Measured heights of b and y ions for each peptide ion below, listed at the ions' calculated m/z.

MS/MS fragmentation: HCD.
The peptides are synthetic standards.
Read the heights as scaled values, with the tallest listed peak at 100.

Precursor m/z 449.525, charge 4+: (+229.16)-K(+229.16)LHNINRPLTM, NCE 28
150.06	44	y1
251.11	22	y2
279.86	11	b3+++
294.22	4	b1++
317.88	67	b4+++
350.76	18	b2++
355.57	7	b5+++
393.59	2	b6+++
419.29	84	b3++
445.62	20	b7+++
461.24	3	y4
476.31	57	b4++
477.97	7	b8+++
515.66	75	b9+++
549.35	100	b10+++
617.34	6	y5
731.39	53	y6
844.47	10	y7
958.51	3	y8

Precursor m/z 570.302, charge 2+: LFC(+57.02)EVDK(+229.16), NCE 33
261.16	23	b2
376.28	92	y1
421.19	21	b3
440.23	27	y5++
491.30	100	y2
513.76	5	y6++
550.23	6	b4
590.37	90	y3
719.41	58	y4
879.44	57	y5

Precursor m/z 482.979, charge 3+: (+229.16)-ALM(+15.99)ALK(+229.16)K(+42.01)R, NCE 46
175.12	100	y1
301.21	97	b1
345.22	9	y2
408.29	18	y4++
414.29	82	b2
443.81	38	y5++
561.33	14	b3
702.48	9	y3
815.57	7	y4

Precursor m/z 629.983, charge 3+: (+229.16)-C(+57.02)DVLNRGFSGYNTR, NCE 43
175.12	65	y1
276.17	8	y2
390.21	20	y3
494.27	5	b6++
505.23	100	b2
522.78	3	b7++
529.26	2	y9++
553.27	4	y4
596.31	4	b8++
604.30	41	b3
610.29	15	y5
639.83	2	b9++
642.83	3	y11++
668.34	14	b10++
692.36	16	y12++
697.33	20	y6
717.38	13	b4
749.87	5	b11++
806.89	4	b12++
831.42	8	b5
844.39	9	y7
857.41	4	b13++
901.42	21	y8

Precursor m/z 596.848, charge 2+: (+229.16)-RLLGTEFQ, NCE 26
147.08	46	y1
294.14	34	y2
335.23	2	b4++
385.76	5	b5++
386.27	6	b1
423.19	2	y3
450.28	99	b6++
499.36	2	b2
523.81	100	b7++
524.24	2	y4
581.26	4	y5
612.44	11	b3
669.46	4	b4
694.34	3	y6
770.51	6	b5
807.42	2	y7
899.55	47	b6
1046.62	42	b7